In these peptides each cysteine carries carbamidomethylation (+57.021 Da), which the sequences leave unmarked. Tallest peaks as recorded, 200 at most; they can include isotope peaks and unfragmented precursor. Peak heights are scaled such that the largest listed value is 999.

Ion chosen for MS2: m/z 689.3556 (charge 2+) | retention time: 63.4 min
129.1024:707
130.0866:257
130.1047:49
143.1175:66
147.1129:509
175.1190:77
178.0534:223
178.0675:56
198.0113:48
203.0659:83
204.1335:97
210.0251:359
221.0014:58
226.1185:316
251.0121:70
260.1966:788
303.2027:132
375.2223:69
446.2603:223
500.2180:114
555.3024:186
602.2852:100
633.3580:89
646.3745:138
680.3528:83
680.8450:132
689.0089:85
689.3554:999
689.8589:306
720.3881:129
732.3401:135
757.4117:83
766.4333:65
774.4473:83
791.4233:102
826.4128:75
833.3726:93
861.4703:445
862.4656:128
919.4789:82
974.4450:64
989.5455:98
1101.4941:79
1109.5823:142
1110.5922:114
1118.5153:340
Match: [Gln->pyro-Glu]-QYNKSQTVADIK
ID confidence: almost certain
Modified residues: cyclisation to pyroglutamate on the N-terminus
Calculated mass: 1376.6936 Da
Bond coverage: 9 of 11
Fragment ions:
  147.1129 y1
  260.1966 y2
  375.2223 y3
  446.2603 y4
  646.3745 y6
  774.4473 y7
  861.4703 y8
  989.5455 y9
  732.3401 b6
  833.3726 b7
  1118.5153 b10
  129.1024 y1-H2O
  130.0866 y1-NH3
  757.4117 y7-NH3
  500.2180 b4-NH3
  1101.4941 b10-NH3
  680.3528 prec-H2O^2
  680.8450 prec-NH3^2
  689.3554 prec^2
  130.1047 y1-H2O M+1
  689.8589 prec^2 M+1

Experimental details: The study covers Leishmania tarentolae and Trypanosoma cruzi cruzi. Proteolysis was carried out with trypsin. The spectra were recorded on Q Exactive.